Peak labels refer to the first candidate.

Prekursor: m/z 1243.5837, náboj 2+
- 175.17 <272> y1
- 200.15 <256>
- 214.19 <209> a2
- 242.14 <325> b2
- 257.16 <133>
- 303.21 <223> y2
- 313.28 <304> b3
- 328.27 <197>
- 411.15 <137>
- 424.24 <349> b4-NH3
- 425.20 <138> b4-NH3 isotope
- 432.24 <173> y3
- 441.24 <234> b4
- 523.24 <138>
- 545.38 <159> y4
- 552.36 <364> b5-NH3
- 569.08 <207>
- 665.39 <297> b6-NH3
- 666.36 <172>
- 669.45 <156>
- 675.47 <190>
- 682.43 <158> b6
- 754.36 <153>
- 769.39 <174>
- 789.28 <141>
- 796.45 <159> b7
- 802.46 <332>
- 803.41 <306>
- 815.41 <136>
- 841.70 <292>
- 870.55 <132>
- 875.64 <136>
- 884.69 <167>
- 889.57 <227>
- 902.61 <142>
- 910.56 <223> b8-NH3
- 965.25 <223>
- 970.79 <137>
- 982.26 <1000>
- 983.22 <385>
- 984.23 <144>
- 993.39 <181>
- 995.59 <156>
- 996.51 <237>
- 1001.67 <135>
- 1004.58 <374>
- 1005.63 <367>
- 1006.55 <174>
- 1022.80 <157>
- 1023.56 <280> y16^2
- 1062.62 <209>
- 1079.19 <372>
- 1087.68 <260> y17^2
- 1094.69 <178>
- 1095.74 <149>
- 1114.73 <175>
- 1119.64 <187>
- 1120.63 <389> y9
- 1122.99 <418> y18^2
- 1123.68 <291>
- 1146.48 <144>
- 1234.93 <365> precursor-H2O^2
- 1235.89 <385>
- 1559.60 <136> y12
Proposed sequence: QLAQQLNMEFYDSDQ[Deamidated]EIEKR (likely); alternatively QLAQQLNMEFYDSDQEIEKR as its M+1 isotope (long shot)
The 1 Da shift has two readings: isotope or deamidation.
Observed mass: 2485.153 Da

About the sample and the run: Peptides were generated by digestion with trypsin. Note that the data were acquired on Orbitrap Fusion with HCD fragmentation. Fragments were measured at unit resolution, so match them within 0.5 m/z.